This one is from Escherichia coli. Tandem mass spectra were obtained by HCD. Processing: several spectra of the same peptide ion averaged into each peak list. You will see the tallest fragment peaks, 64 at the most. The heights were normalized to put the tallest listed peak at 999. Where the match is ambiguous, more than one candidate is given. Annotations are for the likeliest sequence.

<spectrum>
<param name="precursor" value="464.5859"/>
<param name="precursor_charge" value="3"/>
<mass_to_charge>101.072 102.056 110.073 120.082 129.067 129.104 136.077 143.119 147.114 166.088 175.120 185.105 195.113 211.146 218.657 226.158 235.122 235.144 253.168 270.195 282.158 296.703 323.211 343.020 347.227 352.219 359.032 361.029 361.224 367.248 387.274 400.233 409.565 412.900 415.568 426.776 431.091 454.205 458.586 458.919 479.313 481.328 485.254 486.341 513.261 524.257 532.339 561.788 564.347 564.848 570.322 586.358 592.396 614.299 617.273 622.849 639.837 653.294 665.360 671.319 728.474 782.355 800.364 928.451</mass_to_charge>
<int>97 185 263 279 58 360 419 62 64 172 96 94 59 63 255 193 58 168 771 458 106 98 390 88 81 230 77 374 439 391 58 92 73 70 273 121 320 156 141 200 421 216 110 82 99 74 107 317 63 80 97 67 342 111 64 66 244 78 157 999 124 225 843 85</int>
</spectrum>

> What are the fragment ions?
166.088 → y1
485.254 → y3
614.299 → y4
671.319 → y5
800.364 → y6
928.451 → y7
513.261 → y8++
561.788 → y9++
639.837 → y10++
270.195 → b2
367.248 → b3
592.396 → b5
296.703 → b5++
361.224 → b6++
782.355 → y6-H2O
253.168 → b2-NH3
175.120 → b3-H2O++
352.219 → b6-H2O++
458.586 → parent-H2O+++
458.919 → parent-NH3+++
195.113 → int PP
226.158 → int PK
323.211 → int PPK
479.313 → int RPPK
102.056 → Imm-E
120.082 → Imm-F
136.077 → Imm-Y

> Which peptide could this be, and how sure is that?
IRPPKEGERYF (99%)

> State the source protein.
Transcription termination factor Rho (rho, P0AG30), residues 101 to 111.

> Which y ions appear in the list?
y1, y3, y4, y5, y6, y7, y8, y9 and y10.